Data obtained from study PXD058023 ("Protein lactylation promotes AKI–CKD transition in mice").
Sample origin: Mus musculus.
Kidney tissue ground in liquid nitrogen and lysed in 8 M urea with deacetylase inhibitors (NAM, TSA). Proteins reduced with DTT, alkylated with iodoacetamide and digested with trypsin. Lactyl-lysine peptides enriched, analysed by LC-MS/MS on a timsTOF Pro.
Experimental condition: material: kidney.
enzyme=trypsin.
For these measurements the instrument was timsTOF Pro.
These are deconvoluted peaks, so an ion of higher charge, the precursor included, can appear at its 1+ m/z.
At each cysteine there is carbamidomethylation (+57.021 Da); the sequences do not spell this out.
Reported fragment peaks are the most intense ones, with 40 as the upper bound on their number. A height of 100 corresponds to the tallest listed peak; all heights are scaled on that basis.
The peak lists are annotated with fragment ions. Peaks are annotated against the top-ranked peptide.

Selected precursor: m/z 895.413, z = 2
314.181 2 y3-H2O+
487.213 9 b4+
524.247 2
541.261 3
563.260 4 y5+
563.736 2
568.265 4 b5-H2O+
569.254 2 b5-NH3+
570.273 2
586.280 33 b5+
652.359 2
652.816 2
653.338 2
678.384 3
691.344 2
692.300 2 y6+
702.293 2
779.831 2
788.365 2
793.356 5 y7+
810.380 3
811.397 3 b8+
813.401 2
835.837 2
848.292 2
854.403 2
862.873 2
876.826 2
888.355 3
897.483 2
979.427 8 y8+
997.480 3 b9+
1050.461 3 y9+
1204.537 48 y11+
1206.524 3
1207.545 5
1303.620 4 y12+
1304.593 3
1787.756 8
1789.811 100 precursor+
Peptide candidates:
* GNDK(+72.02)VPGAWTEACGQK [40%]
* other [60%]
Measured neutral mass: 1788.811 Da